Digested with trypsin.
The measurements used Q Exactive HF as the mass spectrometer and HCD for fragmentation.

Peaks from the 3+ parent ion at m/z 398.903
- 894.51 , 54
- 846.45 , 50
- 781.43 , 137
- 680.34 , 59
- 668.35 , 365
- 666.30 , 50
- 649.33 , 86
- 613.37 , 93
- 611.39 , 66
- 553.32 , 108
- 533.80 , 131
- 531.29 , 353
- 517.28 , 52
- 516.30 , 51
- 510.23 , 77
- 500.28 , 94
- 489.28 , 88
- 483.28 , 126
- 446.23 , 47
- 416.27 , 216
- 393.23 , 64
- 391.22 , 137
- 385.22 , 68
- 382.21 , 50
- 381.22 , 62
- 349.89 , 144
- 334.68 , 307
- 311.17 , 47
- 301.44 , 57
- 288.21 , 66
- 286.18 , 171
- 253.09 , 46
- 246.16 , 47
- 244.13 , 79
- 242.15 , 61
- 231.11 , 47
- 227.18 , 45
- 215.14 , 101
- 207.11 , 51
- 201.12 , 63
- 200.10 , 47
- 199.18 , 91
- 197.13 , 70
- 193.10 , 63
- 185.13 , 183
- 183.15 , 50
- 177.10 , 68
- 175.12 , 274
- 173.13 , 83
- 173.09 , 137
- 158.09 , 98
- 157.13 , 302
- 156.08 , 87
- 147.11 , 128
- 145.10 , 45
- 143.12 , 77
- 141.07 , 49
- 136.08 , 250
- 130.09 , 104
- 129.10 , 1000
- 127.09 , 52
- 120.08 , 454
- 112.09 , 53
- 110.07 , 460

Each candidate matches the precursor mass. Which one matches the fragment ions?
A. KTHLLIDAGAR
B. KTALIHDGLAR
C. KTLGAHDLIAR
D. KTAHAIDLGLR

Which one? B, KTALIHDGLAR. The matched b and y ions number 4 for A, 11 for B, 4 for C and 5 for D.

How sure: very high, 99%
Matched peaks:
110.07 → imm(H)
668.35 → y6
531.29 → y5
334.68 → y6(2+)
175.12 → y1
416.27 → y4
286.18 → TAL internal
781.43 → y7
391.22 → y7(2+)
533.80 → y10(2+)
483.28 → y9(2+)
158.09 → y1-NH3
393.23 → prec-NH3(3+)
381.22 → b7-H2O(2+)
894.51 → y8
112.09 → imm(R-NH3)
382.21 → y7-H2O(2+)
246.16 → y2